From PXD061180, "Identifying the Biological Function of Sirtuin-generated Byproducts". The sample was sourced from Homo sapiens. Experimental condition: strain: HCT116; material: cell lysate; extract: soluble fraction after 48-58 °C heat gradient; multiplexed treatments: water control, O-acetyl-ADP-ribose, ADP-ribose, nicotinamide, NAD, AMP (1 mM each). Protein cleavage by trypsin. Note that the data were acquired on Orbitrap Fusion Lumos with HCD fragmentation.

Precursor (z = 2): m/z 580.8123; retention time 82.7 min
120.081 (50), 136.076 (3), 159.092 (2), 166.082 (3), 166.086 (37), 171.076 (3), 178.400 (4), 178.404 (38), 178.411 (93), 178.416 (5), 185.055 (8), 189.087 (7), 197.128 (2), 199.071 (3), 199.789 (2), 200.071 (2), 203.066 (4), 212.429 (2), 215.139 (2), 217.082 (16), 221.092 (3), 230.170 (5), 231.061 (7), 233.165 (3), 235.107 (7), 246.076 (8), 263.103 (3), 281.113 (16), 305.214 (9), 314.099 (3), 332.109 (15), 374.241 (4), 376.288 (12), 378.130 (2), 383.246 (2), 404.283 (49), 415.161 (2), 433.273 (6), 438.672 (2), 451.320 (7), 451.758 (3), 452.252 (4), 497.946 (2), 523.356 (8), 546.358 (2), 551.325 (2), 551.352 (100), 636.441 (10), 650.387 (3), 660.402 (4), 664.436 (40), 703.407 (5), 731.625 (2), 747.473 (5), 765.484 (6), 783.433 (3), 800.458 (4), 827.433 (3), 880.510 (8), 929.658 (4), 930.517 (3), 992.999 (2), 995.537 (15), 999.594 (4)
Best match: (tmtpro)-VFITDDF
Probability correct: 99%
PTMs: a TMTpro tag on the N-terminus
Elemental formula: C49[13C]7H82N8[15N]2O16
Theoretical neutral mass: 1159.6086 Da
Mass error: +1.3 ppm
Explained intensity: 62%
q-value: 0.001
Observed mass: 1159.610 Da
Peptide ends: one end was not made by the enzyme
Fragment annotation:
y1: 166.086
y2: 281.113
b1: 404.283
b2: 551.352
b3: 664.436
b4: 765.484
b5: 880.510
b6: 995.537
y2-H2O: 263.103
y3-H2O: 378.130
b4-H2O: 747.473
a1: 376.288
a2: 523.356
a3: 636.441
int. TD-CO: 189.087
int. IT-H2O: 197.128
int. TD-H2O: 199.071
int. DD-CO: 203.066
int. IT: 215.139
int. TD: 217.082
int. DD: 231.061
int. TDD-H2O: 314.099
int. TDD: 332.109
imm(F): 120.081
whole tag: 305.214